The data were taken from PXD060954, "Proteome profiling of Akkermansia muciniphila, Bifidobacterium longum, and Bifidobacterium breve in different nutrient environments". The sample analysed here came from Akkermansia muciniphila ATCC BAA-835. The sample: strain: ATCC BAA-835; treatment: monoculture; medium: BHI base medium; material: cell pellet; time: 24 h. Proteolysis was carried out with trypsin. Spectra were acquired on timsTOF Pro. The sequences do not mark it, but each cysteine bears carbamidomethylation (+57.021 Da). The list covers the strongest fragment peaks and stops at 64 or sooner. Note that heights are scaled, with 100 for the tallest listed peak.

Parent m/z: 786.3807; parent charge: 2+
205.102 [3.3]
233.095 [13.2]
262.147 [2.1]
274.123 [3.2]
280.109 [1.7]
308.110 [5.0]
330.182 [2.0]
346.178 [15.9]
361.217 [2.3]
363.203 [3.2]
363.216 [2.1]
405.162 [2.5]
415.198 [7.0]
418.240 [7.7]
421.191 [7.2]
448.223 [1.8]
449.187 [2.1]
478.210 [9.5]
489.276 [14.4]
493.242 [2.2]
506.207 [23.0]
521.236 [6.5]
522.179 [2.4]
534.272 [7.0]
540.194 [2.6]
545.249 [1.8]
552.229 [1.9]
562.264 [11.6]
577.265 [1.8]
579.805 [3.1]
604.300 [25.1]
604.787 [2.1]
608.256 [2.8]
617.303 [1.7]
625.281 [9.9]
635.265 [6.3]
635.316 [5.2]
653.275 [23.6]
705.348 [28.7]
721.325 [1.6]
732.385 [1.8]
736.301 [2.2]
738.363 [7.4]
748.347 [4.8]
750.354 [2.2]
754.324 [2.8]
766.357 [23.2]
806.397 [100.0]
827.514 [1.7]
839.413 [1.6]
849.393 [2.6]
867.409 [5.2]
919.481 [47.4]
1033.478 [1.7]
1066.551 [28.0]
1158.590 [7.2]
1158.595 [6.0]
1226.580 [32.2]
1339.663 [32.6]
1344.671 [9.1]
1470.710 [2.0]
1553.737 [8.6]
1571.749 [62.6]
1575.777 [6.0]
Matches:
* TMLCFITTDAGVSR 99%
PTMs: only the fixed ones; Chemical formula: C66H110N18O22S2; Calculated mass: 1570.7483 Da; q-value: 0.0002; Protein: Arginine biosynthesis bifunctional protein ArgJ (argJ, B2UKZ7); Residues: 194-207; Species: Akkermansia muciniphila; Observed mass: 1570.747 Da; Stretches of unproven order: S13-R14
Matched peaks: {"262.15": "y2+ +SR", "361.22": "y3+ +V", "418.24": "y4+ +G", "489.28": "y5+ +A", "604.30": "y6+ +D", "705.35": "y7+ +T", "806.40": "y8+ +T", "919.48": "y9+ +I", "1066.55": "y10+ +F", "1226.58": "y11+ +C", "1339.66": "y12+ +L", "1470.71": "y13+ +M", "233.10": "b2+ +TM", "346.18": "b3+ +L", "506.21": "b4+ +C", "653.28": "b5+ +F", "766.36": "b6+ +I", "867.41": "b7+ +T", "604.79": "y11-H2O++", "635.27": "b5-H2O+", "748.35": "b6-H2O+", "849.39": "b7-H2O+", "205.10": "a2+", "478.21": "a4+", "625.28": "a5+", "738.36": "a6+", "839.41": "a7+", "1571.75": "precursor+", "274.12": "int. LC", "405.16": "int. MLC", "421.19": "int. LCF", "534.27": "int. LCFI", "552.23": "int. MLCF"}